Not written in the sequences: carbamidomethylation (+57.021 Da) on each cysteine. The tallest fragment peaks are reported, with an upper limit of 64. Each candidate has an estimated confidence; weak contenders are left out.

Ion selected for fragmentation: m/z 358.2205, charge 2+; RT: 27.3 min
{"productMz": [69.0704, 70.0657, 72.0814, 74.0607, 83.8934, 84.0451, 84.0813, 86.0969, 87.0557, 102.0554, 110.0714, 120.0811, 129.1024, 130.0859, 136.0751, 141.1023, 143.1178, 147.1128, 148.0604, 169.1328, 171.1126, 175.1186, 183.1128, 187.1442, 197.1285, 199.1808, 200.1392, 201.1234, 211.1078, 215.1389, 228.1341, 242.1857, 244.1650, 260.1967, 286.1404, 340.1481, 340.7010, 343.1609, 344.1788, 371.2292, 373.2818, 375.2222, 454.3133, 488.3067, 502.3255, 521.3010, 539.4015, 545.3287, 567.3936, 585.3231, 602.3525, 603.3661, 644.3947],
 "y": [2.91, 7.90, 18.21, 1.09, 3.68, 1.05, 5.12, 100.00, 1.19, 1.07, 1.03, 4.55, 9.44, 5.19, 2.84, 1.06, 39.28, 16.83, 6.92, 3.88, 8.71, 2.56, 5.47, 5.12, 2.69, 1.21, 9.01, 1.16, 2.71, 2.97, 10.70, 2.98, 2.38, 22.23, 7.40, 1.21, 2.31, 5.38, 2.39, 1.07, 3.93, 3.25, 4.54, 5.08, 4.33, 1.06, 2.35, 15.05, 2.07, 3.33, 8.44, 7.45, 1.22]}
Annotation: imm(L/I) 86.0969, a2+ 143.1178, y2+ 260.1967, imm(V) 72.0814, y1+ 147.1128, y5+ 545.3287, b3+ 228.1341, y1-H2O+ 129.1024, a3+ 200.1392, b2+ 171.1126, internal GDL 286.1404, b4+ 343.1609, y1-NH3+ 130.0859, imm(K-NH3) 84.0813, y4+ 488.3067, y3+ 373.2818, y2-H2O+ 242.1857, y6+ 644.3947
Matches: {"AVGDLLK": "weak, 55%", "AVGVEIK": "weak, 40%"}
Observed mass: 714.426 Da

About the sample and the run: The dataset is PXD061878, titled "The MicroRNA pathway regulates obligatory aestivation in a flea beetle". The specimen is from Psylliodes chrysocephalus. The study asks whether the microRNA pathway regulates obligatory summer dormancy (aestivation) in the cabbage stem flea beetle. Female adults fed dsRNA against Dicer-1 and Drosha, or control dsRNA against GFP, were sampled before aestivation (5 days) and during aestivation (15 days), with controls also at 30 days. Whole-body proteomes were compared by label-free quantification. Sample conditions: material: whole body, adult females (pool of 4). Protein cleavage by trypsin. MS instrument: Q Exactive | fragmentation: HCD.